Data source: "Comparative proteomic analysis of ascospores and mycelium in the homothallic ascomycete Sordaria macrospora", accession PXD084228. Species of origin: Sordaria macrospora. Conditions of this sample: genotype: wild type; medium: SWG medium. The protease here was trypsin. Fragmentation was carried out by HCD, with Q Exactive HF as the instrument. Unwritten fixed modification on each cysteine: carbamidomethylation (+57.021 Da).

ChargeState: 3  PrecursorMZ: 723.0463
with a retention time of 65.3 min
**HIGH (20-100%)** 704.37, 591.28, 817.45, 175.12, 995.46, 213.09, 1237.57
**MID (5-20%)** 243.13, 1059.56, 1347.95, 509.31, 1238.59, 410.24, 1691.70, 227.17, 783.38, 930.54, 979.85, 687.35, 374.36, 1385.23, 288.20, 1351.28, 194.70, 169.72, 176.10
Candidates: {"PAAVAVCNPDIELLISNTNR": "99%"}
Modified residues: only the fixed ones
Monoisotopic mass: 2166.1103 Da
Bonds covered: 10 of 19
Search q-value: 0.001
Source protein: Coatomer subunit gamma (SMACR_05435, A0A8S8ZPL8)
Position in protein: 336-355
Protein's organism: Sordaria macrospora
Observed mass: 2166.117 Da
Fragment matches:
y6	704.37
y5	591.28
y7	817.45
y1	175.12
b10	995.46
int(PD)	213.09
b12	1237.57
int(IE)	243.13
y9	1059.56
b6	509.31
b5	410.24
int(LL)	227.17
b8	783.38
y8	930.54
y6-NH3	687.35